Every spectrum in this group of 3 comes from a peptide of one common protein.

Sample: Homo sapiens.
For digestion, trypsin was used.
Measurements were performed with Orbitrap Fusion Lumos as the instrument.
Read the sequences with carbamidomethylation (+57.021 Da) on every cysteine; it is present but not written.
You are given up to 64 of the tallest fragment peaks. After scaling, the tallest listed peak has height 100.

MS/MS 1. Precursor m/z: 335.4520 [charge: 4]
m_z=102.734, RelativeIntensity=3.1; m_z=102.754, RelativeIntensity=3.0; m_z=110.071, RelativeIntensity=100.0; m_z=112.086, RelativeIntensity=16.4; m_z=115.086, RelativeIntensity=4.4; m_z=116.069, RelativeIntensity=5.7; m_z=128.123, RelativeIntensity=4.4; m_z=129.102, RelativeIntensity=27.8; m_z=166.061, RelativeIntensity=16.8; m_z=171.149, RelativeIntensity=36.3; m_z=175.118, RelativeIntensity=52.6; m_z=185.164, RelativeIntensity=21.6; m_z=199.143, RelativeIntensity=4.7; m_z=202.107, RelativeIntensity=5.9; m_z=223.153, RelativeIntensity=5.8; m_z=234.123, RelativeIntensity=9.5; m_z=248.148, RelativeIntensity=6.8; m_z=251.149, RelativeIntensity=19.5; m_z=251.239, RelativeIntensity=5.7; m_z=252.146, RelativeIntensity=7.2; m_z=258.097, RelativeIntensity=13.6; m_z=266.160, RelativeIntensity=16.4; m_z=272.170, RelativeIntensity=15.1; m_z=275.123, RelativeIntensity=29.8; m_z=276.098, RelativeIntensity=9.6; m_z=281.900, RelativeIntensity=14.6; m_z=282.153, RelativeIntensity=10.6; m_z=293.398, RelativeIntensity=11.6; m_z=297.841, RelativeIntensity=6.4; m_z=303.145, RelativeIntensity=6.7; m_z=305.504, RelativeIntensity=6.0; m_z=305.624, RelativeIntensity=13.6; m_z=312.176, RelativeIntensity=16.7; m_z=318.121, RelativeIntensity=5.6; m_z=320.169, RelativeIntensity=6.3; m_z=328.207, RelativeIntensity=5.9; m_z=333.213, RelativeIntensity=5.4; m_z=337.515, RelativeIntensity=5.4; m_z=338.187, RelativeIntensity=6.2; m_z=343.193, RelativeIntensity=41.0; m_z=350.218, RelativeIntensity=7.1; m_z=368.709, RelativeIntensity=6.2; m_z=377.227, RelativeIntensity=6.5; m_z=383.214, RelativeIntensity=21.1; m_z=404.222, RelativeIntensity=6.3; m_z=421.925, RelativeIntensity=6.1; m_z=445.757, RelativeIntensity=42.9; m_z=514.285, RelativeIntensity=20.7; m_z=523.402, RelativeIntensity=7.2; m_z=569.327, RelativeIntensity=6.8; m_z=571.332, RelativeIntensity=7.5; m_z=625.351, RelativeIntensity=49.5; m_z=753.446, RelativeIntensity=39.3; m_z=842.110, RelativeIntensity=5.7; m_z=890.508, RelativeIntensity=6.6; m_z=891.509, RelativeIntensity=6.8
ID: VVIHHKGGKAHR
Probability: 0.99
Peak assignments:
110.071  imm(H)
112.086  imm(R-NH3)
171.149  a2
175.118  y1
199.143  b2
223.153  int(IH-CO)
251.149  int(IH)
266.160  int(HK)
275.123  int(HH)
312.176  y2
343.193  y9^3+
350.218  int(VIH)
368.709  y7-NH3^2+
377.227  y7^2+
383.214  y3
445.757  y8^2+
514.285  y9^2+
625.351  y6
753.446  y7
890.508  y8
891.509  y8 iso1

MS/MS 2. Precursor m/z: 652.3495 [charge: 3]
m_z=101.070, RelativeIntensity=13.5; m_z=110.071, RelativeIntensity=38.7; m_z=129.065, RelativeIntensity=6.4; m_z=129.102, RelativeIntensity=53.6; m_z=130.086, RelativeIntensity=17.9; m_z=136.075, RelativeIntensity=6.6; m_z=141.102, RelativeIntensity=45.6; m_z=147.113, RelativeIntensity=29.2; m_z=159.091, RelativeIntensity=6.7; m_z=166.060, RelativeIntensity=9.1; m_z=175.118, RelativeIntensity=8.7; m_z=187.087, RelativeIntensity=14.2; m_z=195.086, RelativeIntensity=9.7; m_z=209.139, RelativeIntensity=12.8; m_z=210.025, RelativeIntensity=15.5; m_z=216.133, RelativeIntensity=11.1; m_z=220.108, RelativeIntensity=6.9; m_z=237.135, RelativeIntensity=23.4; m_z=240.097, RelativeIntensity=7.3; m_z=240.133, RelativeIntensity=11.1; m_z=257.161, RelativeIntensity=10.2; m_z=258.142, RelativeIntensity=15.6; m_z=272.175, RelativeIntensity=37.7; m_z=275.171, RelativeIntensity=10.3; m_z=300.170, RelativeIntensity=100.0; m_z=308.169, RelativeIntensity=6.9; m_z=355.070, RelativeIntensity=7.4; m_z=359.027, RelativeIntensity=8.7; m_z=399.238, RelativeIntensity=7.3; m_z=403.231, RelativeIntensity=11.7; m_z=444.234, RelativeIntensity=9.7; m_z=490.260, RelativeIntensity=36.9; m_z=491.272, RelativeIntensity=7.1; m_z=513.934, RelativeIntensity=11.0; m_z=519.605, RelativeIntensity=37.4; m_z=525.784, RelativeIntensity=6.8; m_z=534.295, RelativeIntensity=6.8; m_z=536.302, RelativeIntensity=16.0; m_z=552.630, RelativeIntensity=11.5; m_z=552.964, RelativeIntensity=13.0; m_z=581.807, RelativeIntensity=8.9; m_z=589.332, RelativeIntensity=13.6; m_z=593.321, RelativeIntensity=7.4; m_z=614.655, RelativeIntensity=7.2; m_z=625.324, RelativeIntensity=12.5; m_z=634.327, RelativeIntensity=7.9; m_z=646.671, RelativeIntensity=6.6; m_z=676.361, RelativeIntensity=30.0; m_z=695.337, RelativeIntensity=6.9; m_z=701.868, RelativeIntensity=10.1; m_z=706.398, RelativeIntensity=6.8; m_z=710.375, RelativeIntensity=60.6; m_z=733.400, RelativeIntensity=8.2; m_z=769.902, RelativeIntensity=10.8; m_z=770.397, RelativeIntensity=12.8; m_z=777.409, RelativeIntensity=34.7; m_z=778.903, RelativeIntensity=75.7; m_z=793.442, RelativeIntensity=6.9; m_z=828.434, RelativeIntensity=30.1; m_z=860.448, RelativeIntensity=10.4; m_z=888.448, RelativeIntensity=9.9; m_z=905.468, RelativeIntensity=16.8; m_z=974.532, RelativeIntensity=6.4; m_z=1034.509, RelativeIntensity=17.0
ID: LWVHGLSKEQTSVSGAQK
Probability: 0.99
Peak assignments:
101.070  imm(Q)
110.071  imm(H)
129.065  int(GA)
129.102  y1-H2O
130.086  y1-NH3
147.113  y1
159.091  imm(W)
195.086  int(HG)
209.139  int(VH-CO)
216.133  int(SK)
237.135  int(VH)
257.161  y2-H2O
258.142  y2-NH3
272.175  a2
275.171  y2
300.170  b2
308.169  int(HGL)
399.238  b3
403.231  y4
444.234  y9-H2O^2+
490.260  y5
519.605  y15^3+
525.784  b9^2+
536.302  b4
552.630  y16^3+
552.964  y16^3+ iso1
581.807  y11^2+
589.332  y6
593.321  b5
614.655  y17^3+
625.324  y12^2+
646.671  p-NH3^3+
676.361  y7
701.868  y14-NH3^2+
706.398  b6
710.375  y14^2+
733.400  b13^2+
769.902  y15-H2O^2+
770.397  y15-NH3^2+
777.409  y8
778.903  y15^2+
793.442  b7
828.434  y16^2+
888.448  y9-NH3
905.468  y9
1034.509  y10

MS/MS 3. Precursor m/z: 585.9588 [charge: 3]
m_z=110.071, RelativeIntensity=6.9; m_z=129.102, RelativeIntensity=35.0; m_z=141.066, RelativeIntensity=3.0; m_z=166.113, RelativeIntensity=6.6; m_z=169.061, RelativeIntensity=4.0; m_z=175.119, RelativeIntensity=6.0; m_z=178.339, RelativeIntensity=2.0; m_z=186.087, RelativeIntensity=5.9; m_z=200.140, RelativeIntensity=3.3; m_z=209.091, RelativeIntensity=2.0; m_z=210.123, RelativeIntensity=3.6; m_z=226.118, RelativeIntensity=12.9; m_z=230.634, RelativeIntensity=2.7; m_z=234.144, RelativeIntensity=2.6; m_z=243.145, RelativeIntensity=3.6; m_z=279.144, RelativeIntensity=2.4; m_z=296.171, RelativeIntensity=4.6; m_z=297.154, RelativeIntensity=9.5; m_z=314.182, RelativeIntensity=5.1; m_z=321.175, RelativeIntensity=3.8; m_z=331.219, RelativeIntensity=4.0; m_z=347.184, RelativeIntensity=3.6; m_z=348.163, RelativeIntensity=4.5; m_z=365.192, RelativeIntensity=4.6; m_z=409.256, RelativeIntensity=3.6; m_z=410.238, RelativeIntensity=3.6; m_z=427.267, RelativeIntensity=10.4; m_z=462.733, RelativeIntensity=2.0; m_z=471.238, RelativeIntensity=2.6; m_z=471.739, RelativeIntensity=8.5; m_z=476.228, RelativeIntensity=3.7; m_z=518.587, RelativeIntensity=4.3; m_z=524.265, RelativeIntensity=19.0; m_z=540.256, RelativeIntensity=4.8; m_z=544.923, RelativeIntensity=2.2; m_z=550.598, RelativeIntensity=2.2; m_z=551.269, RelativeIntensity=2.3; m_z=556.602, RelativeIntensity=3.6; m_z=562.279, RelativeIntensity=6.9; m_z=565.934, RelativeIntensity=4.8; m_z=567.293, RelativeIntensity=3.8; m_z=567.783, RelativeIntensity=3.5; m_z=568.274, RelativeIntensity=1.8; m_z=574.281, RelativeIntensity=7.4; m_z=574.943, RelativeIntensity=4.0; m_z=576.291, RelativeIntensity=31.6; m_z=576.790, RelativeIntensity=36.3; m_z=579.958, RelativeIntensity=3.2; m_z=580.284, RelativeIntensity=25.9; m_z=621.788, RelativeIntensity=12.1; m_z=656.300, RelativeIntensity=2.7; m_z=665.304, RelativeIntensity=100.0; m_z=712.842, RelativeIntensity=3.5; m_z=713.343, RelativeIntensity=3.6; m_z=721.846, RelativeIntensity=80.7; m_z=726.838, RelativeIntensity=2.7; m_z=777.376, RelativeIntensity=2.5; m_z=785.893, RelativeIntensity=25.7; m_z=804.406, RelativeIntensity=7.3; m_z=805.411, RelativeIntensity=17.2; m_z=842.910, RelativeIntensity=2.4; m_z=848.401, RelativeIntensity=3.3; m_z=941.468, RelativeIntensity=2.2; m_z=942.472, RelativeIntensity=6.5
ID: ANKISYQSSSTEERR
Probability: 0.99
Peak assignments:
166.113  y2^2+
169.061  b2-NH3
175.119  y1
186.087  b2
230.634  y3^2+
243.145  int(NK)
296.171  b3-H2O
297.154  b3-NH3
314.182  b3
331.219  y2
409.256  b4-H2O
410.238  b4-NH3
427.267  b4
476.228  y8^2+
524.265  y13^3+
540.256  y9^2+
562.279  y14^3+
579.958  p-H2O^3+
580.284  p-NH3^3+
621.788  y10^2+
656.300  y11-H2O^2+
665.304  y11^2+
712.842  y12-H2O^2+
713.343  y12-H2O^2+ iso1
721.846  y12^2+
785.893  y13^2+
842.910  y14^2+
Likely co-fragmented peptide: QVHPDTGISSK (2+, m/z 584.80): y2 234.144, y3 321.175, b3 365.192, y8 804.406, y9 941.468

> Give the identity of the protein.
Semenogelin-1 (SEMG1, P04279).

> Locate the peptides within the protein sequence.
VVIHHKGGKAHR (126-137), LWVHGLSKEQTSVSGAQK (166-183), ANKISYQSSSTEERR (283-297).

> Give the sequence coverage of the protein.
45 of 462 residues covered (10%).